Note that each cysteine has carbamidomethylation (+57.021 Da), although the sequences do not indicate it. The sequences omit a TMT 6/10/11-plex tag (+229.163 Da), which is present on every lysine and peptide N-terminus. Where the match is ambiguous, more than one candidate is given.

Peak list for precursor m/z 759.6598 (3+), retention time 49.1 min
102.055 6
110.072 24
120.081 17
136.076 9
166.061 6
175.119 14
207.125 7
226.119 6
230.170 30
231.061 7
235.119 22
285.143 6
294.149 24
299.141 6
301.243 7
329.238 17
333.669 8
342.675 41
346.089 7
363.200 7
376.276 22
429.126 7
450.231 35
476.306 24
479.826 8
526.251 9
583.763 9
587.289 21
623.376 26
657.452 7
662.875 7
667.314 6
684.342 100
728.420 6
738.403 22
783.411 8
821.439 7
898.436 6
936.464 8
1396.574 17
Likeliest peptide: VFFDT(+79.97)DDDDDVPHSTSR
Confidence in the match: very strong, 99%
Modified residues: phosphorylation on T5 | Formula: C91[13C]4H139N23[15N]O39P | Precursor mass error: +4.5 ppm | Protein: E3 ubiquitin-protein ligase Praja-1 (Pja1, O55176) | Protein's organism: Mus musculus | Precursor neutral mass: 2275.958 Da | Order not fixed by the main ion series: T5-D9, T15-S16
Marked peaks: {"y1 +R": 175.119, "y3 +TS": 363.200, "y4 +S": 450.231, "y5 +H": 587.289, "y5^2+": 294.149, "y6 +P": 684.342, "y6^2+": 342.675, "y7 +V": 783.411, "y8 +D": 898.436, "b1 +V": 329.238, "b2 +F": 476.306, "b3 +F": 623.376, "b4 +D": 738.403, "y5-H2O^2+": 285.143, "y6-NH3": 667.314, "y6-H2O^2+": 333.669, "b5-H3PO4": 821.439, "b6-H3PO4": 936.464, "b10-H3PO4": 1396.574, "a1": 301.243, "int(PH-CO)": 207.125, "int(DD)": 231.061, "int(PH)": 235.119, "int(DDD)": 346.089, "imm H": 110.072, "imm F": 120.081, "whole tag": 230.170}

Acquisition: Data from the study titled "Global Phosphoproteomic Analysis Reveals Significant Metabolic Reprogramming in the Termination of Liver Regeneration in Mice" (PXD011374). Species sampled: Mus musculus. The study maps protein phosphorylation in mouse liver at day 5 after partial hepatectomy, the termination phase of liver regeneration. It compares this with control liver. Samples were TMT-labelled and pooled, fractionated by high-pH reverse-phase chromatography, and phosphopeptides were enriched before LC-MS/MS. Protein cleavage by trypsin. Spectra were acquired by HCD fragmentation; the instrument was Q Exactive Plus.